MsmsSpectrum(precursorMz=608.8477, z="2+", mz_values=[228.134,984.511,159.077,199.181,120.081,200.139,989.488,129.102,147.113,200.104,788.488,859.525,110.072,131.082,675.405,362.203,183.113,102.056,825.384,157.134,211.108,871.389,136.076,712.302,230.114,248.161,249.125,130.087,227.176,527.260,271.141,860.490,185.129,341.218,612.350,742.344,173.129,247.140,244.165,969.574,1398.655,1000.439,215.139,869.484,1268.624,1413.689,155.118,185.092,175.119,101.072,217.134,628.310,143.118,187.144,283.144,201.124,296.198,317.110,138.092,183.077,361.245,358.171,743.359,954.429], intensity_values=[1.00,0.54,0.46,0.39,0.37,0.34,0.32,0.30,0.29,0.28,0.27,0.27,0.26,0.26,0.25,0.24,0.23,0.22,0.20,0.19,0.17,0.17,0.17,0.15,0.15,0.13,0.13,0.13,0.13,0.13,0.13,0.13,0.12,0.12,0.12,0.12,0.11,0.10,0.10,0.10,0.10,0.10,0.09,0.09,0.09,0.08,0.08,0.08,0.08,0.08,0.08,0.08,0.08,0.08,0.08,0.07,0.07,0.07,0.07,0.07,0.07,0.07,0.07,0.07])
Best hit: SAAQALSSQILK [confident, 99%]
Bonds covered: 6 of 11
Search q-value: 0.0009
Protein: Oligopeptidase PepF (pepF, O31605)
Residues: 597-608
Organism: Bacillus subtilis
Observed mass: 1215.681 Da
Peptide ends: one end was not made by the enzyme
Assigned peaks:
  101.072 imm Q
  129.102 y1-H2O+
  130.087 y1-NH3+
  131.082 a2+
  147.113 y1+
  159.077 b2+
  230.114 b3+
  271.141 AAQ internal
  358.171 b4+
  675.405 y6+
  788.488 y7+
  859.525 y8+
  969.574 y9-H2O+

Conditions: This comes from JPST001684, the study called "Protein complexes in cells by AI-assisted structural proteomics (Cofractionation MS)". Source organism: Bacillus subtilis subsp. subtilis str. 168. Experimental condition: strain: 168. The proteins had been digested by trypsin. The instrument was Q Exactive.